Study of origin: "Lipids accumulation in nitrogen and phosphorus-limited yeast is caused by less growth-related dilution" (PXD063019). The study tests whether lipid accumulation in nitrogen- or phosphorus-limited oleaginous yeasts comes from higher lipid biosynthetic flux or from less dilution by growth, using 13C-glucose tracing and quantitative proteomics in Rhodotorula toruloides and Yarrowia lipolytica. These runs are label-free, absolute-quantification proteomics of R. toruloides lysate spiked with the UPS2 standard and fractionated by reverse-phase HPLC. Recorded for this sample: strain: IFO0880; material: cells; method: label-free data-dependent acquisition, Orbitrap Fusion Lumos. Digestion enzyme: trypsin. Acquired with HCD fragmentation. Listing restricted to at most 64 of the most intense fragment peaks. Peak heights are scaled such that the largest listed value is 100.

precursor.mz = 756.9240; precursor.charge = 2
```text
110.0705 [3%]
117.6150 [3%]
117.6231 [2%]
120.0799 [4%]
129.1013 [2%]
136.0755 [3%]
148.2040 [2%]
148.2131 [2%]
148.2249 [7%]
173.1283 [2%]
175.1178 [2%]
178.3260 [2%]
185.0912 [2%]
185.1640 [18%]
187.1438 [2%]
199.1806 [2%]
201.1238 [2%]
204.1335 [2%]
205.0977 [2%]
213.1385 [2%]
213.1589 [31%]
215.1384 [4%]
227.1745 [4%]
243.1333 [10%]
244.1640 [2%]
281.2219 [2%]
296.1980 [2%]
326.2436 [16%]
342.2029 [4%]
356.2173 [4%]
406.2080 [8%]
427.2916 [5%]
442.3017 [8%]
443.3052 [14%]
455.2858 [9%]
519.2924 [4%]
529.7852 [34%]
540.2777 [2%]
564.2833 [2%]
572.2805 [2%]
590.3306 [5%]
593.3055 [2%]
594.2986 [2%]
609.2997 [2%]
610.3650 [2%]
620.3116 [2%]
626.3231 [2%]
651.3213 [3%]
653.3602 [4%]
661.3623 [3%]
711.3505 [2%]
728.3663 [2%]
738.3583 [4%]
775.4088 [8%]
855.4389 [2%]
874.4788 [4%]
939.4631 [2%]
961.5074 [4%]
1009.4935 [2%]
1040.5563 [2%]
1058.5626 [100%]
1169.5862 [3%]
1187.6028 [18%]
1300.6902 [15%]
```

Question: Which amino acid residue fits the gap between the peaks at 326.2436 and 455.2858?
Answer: Subtraction gives 129.0422, which matches the residue mass of glutamate (E) (129.0426).

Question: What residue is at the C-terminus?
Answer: That is lysine (K).

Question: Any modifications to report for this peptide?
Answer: Yes, specifically oxidation on W12.

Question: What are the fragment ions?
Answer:
  204.1335 y2 +GK
  406.2080 y3 +W[Oxidation]
  519.2924 y4 +I
  590.3306 y5 +A
  661.3623 y6 +A
  775.4088 y7 +N
  874.4788 y8 +V
  961.5074 y9 +S
  1058.5626 y10 +P
  529.7852 y10(2+)
  1187.6028 y11 +E
  1300.6902 y12 +L
  213.1589 b2 +VL
  326.2436 b3 +L
  455.2858 b4 +E
  129.1013 y1-H2O
  1040.5563 y10-H2O
  1169.5862 y11-H2O
  185.1640 a2
  427.2916 a4
  185.0912 internal-PS
  199.1806 internal-LL-CO
  215.1384 internal-LE-CO
  227.1745 internal-LL
  243.1333 internal-LE
  356.2173 internal-LLE
  540.2777 internal-PSVNAA

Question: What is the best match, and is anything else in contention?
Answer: {"VLLEPSVNAAIW[Oxidation]GK": "fairly high, 90%"}